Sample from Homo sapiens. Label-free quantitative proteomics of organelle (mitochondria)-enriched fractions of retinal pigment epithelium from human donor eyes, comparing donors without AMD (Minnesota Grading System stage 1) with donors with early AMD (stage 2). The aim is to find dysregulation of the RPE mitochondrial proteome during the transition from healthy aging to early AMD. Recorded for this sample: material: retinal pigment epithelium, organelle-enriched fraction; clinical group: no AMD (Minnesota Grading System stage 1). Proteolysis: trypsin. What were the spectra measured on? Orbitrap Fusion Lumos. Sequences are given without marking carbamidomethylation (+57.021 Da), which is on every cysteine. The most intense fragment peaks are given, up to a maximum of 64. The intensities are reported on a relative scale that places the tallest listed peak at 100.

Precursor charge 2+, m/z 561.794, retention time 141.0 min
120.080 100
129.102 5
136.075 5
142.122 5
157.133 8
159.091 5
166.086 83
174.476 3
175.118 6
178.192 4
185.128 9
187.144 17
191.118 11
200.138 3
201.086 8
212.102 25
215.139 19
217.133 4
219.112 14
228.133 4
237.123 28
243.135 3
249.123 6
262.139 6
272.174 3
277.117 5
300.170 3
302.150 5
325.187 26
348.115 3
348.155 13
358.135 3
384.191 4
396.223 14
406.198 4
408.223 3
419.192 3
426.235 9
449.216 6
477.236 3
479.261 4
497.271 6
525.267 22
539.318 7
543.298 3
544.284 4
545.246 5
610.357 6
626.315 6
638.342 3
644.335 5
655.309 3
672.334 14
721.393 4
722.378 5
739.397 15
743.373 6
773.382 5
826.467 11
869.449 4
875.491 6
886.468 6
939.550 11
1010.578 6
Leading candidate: ITPNLAEFAF
Match probability: 99%
Mods: none
Matched intensity: 73%
Protein: Alpha-1-antitrypsin (SERPINA1, P01009)
Position in protein: 50-59
Organism: Homo sapiens
Termini: one end was not made by the enzyme
Peak assignments: y1 at 166.086, y2 at 237.123, y3 at 384.191, b2 at 215.139, b4 at 426.235, b5 at 539.318, b6 at 610.357, b7 at 739.397, b8 at 886.468, y2-H2O at 219.112, b4-H2O at 408.223, b7-H2O at 721.393, a2 at 187.144, internal-LA-CO at 157.133, internal-LA at 185.128, internal-NL-CO at 200.138, internal-AE at 201.086, internal-PN at 212.102, internal-NL at 228.133, internal-EF-CO at 249.123, internal-EF at 277.117, internal-PNL at 325.187, internal-AEF at 348.155, internal-PNLA at 396.223, internal-AEFA at 419.192, internal-PNLAE at 525.267, internal-PNLAEF at 672.334, imm F at 120.080